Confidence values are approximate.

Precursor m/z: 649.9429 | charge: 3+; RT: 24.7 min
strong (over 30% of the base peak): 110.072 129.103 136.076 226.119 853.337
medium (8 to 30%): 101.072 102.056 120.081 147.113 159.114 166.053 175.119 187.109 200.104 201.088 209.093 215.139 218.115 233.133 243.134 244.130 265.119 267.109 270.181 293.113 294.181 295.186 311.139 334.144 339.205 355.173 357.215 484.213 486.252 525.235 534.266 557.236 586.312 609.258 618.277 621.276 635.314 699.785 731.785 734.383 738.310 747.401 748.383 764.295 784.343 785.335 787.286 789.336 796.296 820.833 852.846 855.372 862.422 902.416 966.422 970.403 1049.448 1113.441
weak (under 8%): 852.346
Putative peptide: DKLESEM(+15.99)EDAYHEHQA, probability 0.99
Chemical formula: C80H118N22O33S
Monoisotopic mass: 1946.7952 Da
Error: +6.0 ppm
Bonds covered: 10 of 15
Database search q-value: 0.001
Protein: Splicing factor, proline- and glutamine-rich (SFPQ, P23246)
Protein positions: 517-532
Species: Homo sapiens
Peptide ends: one end was not made by the enzyme
Peak assignments: 226.119 b2-H2O; 136.076 Imm-Y; 110.072 Imm-H; 244.130 b2; 200.104 y2-H2O; 621.276 y5; 201.088 y2-NH3; 357.215 b3; 355.173 y3; 101.072 Imm-Q; 339.205 b3-H2O; 731.785 y12^2+; 784.343 y6; 218.115 y2; 852.846 y14^2+; 855.372 y7; 970.403 y8; 102.056 Imm-E; 699.785 y12-CH4SO^2+; 787.286 y13-H2O^2+; 484.213 y4; 796.296 y13^2+; 486.252 b4; 311.139 y5^2+

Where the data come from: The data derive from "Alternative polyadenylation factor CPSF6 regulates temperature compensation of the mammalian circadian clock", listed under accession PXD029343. Derived from Homo sapiens. Sample conditions: strain: U-2 OS; material: cells. Protease: trypsin. Instrument = Q Exactive HF; fragmentation = HCD.